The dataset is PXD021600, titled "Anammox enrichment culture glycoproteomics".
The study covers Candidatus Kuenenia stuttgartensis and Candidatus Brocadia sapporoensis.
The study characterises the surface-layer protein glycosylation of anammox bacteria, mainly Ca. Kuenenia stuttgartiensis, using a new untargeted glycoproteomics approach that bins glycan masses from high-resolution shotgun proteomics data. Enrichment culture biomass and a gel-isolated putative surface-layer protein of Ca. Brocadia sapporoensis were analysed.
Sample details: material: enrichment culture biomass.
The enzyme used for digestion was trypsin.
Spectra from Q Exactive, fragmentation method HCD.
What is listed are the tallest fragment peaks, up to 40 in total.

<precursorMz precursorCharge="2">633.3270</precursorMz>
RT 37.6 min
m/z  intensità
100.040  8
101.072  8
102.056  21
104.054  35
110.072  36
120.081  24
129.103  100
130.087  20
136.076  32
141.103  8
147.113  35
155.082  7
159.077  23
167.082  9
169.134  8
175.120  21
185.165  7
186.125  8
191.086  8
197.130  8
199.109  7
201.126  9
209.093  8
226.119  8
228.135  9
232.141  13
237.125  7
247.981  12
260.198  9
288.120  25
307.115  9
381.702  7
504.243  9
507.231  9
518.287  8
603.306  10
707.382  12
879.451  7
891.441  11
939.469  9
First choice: TGEVYLVNENK, near certain, 99%
Modifications: none
Elemental formula: C55H88N14O20
Calculated monoisotopic mass: 1264.6299 Da
Error: +7.5 ppm
Intensity explained: 45%
Cleavages seen: 6 of 10
Source protein: Cache domain-containing protein (KsCSTR_10660, Q1PYN2)
Protein positions: 215-225
Taxon: Kuenenia stuttgartiensis
Measured neutral mass: 1264.639 Da
Order not fixed by the main ion series: T1-G2, Y5-L6, N8-N10
Peak annotations: {"E immonium": 102.06, "y1-H2O+": 129.10, "y1-NH3+": 130.09, "Y immonium": 136.08, "y1+": 147.11, "b2+": 159.08, "b3+": 288.12, "y4+": 504.24, "y5+": 603.31, "y7+": 879.45}